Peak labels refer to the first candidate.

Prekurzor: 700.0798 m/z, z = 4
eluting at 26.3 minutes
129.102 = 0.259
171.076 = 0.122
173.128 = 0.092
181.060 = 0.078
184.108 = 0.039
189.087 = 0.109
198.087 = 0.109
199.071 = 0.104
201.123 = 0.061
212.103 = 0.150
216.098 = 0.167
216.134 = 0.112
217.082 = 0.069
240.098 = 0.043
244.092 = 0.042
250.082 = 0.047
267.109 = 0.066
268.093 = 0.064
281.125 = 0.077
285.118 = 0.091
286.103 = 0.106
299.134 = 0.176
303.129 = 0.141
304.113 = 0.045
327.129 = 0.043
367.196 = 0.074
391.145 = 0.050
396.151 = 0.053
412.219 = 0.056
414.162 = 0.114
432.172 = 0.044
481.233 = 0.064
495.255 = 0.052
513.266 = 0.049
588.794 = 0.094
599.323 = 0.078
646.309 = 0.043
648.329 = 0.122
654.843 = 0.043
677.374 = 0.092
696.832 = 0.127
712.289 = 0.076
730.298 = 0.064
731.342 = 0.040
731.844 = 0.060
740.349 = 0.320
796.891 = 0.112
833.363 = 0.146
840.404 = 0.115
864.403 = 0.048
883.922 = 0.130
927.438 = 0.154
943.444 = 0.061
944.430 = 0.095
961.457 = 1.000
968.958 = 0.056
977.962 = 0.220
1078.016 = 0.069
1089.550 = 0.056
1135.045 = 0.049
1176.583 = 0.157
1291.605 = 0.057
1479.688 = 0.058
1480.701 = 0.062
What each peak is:
* 648.329 = y5
* 864.403 = y7 +SE
* 961.457 = y8 +P
* 481.233 = y8++
* 1089.550 = y9 +K
* 1176.583 = y10 +S
* 588.794 = y10++
* 1291.605 = y11 +D
* 646.309 = y11++
* 696.832 = y12++ +T
* 1479.688 = y13 +S
* 740.349 = y13++
* 796.891 = y14++ +I
* 840.404 = y15++ +S
* 883.922 = y16++ +S
* 927.438 = y17++ +S
* 977.962 = y18++ +T
* 1078.016 = y20++ +SL
* 1135.045 = y21++ +N
* 217.082 = b2 +ES
* 304.113 = b3 +S
* 432.172 = b4 +Q
* 730.298 = b7 +PNS
* 944.430 = b9 +LT
* 129.102 = y1-H2O
* 943.444 = y8-H2O
* 731.342 = y13-H2O++
* 968.958 = y18-H2O++
* 199.071 = b2-H2O
* 286.103 = b3-H2O
* 414.162 = b4-H2O
* 712.289 = b7-H2O
* 189.087 = a2
* 173.128 = int. SL-CO
* 184.108 = int. PN-CO
* 198.087 = int. SQ-H2O
* 201.123 = int. SL
* 212.103 = int. PN
* 216.098 = int. SQ
* 216.134 = int. SK
* 281.125 = int. PNS-H2O
* 285.118 = int. SSQ-H2O
* 299.134 = int. PNS
* 303.129 = int. SSQ
* 391.145 = int. STDS
* 412.219 = int. PNSL
* 513.266 = int. PNSLT
* 731.844 = y13-H2O++ M+1
* 1480.701 = y13 M+1
Proposed peptides:
#1 ESSQPNSLTSSSISTDSKPSESREEK, very strong
Error: +0.1 ppm
Matched intensity: 85%
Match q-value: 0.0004
Measured neutral mass: 2796.290 Da
Stretches of unproven order: E1-S2, S20-E21, S22-K26

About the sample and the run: Enzyme: trypsin. Measured on Orbitrap Fusion.